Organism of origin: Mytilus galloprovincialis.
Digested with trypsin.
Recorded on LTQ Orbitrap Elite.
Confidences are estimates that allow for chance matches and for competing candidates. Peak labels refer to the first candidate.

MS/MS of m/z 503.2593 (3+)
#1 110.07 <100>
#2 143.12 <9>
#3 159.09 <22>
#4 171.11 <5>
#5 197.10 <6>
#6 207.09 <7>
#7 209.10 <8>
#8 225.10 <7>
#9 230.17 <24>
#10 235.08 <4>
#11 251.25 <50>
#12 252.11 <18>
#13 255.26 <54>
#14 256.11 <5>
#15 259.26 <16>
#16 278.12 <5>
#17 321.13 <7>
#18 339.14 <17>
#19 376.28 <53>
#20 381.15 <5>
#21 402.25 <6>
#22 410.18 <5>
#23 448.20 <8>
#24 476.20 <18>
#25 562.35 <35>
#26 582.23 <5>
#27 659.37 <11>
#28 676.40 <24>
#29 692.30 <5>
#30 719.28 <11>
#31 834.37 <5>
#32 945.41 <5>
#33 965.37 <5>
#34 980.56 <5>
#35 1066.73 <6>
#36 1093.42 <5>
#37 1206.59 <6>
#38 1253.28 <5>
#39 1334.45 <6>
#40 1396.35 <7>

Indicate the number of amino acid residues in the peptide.
Number of residues: 11.

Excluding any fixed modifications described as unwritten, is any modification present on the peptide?
Yes, it carries a TMT 6/10/11-plex tag on K11.

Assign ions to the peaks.
376.28 -> y1 +K(tmt), 562.35 -> y2 +W, 676.40 -> y3 +N, 252.11 -> b2 +HN, 339.14 -> b3 +S, 476.20 -> b4 +H, 719.28 -> b7 +ADG, 659.37 -> y3-NH3, 235.08 -> b2-NH3, 321.13 -> b3-H2O, 448.20 -> a4, 143.12 -> int GI-CO, 171.11 -> int GI, 197.10 -> int SH-CO, 207.09 -> int SH-H2O, 209.10 -> int HA, 225.10 -> int SH, 381.15 -> int HADG, 410.18 -> int NSHA, 110.07 -> Imm-H, 159.09 -> Imm-W, 230.17 -> intact tag

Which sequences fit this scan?
HNSHADGINWK(tmt) (confidence 99%)